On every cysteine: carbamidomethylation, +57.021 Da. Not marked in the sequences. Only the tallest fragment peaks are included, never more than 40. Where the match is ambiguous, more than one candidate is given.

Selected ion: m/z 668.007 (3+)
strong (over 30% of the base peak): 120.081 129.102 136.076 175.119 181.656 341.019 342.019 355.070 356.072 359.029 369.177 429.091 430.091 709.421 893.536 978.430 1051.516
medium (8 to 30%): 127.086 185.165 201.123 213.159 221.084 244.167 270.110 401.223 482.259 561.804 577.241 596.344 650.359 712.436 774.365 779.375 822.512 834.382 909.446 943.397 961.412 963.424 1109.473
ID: VKPGDVIIAMGSSGLHSNGY
P(correct): 90%
Formula: C87H140N24O28S
Calculated monoisotopic mass: 2000.9990 Da
Matched intensity: 31%
Cleavages seen: 7 of 19
From protein: Phosphoribosylformylglycinamidine cyclo-ligase (purM, I6Y4V6)
Location: 185-204
Termini: one end was not made by the enzyme
Order not fixed by the main ion series: V1-V6, G11-S12, S13-L15, H16-Y20
Assigned peaks: Y immonium 136.076, int(PGD) 270.110, int(PGDV) 369.177, int(PGDVI) 482.259, y5 577.241, b6 596.344, b7 709.421, b8 822.512, y8 834.382, b9 893.536, y10-NH3 961.412, y10 978.430, y11 1109.473

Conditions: Taxon: Mycobacterium tuberculosis H37Rv. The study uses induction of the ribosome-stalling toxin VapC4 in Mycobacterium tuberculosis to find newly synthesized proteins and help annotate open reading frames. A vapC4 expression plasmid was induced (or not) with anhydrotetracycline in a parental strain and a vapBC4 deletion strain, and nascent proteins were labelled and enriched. Protease: trypsin. The instrument in this experiment was Orbitrap Eclipse.